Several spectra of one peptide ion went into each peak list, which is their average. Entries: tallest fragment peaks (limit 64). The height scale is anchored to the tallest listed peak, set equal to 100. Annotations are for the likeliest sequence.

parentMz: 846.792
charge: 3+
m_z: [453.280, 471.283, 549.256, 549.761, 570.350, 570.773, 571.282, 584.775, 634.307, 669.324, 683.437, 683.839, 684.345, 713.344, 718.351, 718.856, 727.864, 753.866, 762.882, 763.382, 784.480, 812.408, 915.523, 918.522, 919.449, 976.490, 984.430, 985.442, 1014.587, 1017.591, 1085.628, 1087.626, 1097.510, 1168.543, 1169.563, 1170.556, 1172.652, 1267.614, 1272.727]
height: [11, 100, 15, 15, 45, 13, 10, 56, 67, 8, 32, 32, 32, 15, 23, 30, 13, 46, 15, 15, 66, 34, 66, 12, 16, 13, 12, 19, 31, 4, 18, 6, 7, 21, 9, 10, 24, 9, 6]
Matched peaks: y5 (471.283); y6 (570.350); y7 (683.437); y8 (784.480); y9 (915.523); y10 (1014.587); y11 (1085.628); y12 (1172.652); b9 (984.430); b10 (1097.510); b10^2+ (549.256); b11 (1168.543); b11^2+ (584.775); b12 (1267.614); b12^2+ (634.307); b13^2+ (683.839); b15^2+ (762.882); b16^2+ (812.408); b14-H2O^2+ (718.351); b14-NH3^2+ (718.856); b15-H2O^2+ (753.866); b18-H2O^2+ (919.449); b19-NH3^2+ (976.490); b10^2+ 13C (549.761); b13^2+ 13C (684.345); b15^2+ 13C (763.382); b11 13C (1169.563); b11 13C2 (1170.556)
Top candidate: GVMMSHQNVLAVVSAVMTIVPGLGK - very strong
Modifications: none; Elemental formula: C111H192N30O31S3; Intensity explained: 88%; Bond coverage: 12 of 24

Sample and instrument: Species of origin: Zea mays. Fragmented by CID.